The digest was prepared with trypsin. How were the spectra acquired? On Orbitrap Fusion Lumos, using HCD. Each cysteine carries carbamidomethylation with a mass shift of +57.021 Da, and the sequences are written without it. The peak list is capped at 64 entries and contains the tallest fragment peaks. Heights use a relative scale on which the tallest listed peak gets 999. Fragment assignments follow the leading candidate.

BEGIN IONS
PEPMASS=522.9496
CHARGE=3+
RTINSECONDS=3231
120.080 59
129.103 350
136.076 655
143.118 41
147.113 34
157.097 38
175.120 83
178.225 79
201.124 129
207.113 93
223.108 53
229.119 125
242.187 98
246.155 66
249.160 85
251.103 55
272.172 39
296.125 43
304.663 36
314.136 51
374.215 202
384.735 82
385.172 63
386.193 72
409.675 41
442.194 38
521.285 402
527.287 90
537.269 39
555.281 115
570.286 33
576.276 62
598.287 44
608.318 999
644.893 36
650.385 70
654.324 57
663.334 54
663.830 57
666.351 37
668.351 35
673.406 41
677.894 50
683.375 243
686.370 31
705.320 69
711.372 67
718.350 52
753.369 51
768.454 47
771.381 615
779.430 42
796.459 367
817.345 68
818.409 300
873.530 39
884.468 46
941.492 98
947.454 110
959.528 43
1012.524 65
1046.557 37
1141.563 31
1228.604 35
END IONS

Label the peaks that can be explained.
175.120 = y1 | 246.155 = y2 | 374.215 = y3 | 521.285 = y4 | 608.318 = y5 | 304.663 = y5++ | 771.381 = y6 | 386.193 = y6++ | 884.468 = y7 | 941.492 = y8 | 1012.524 = y9 | 1141.563 = y10 | 1228.604 = y11 | 663.334 = y12++ | 242.187 = b2 | 683.375 = b7 | 796.459 = b8 | 959.528 = b9 | 1046.557 = b10 | 753.369 = y6-H2O | 654.324 = y12-H2O++ | 666.351 = b7-NH3 | 779.430 = b8-NH3 | 223.108 = YS-CO internal | 251.103 = YS internal | 296.125 = PSE-H2O internal | 314.136 = PSE internal | 385.172 = PSEA internal | 442.194 = PSEAG internal | 555.281 = PSEAGL internal | 120.080 = immonium F | 136.076 = immonium Y | 663.830 = y12++ M+1

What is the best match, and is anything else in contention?
LKPSEAGLYSFQAR - 0.98
Probable second peptide in the scan: VELEDWAGK/2 at m/z 523.76, with 147.113 = y1 | 229.119 = b2 | 576.276 = y5 | 705.320 = y6 | 818.409 = y7 | 947.454 = y8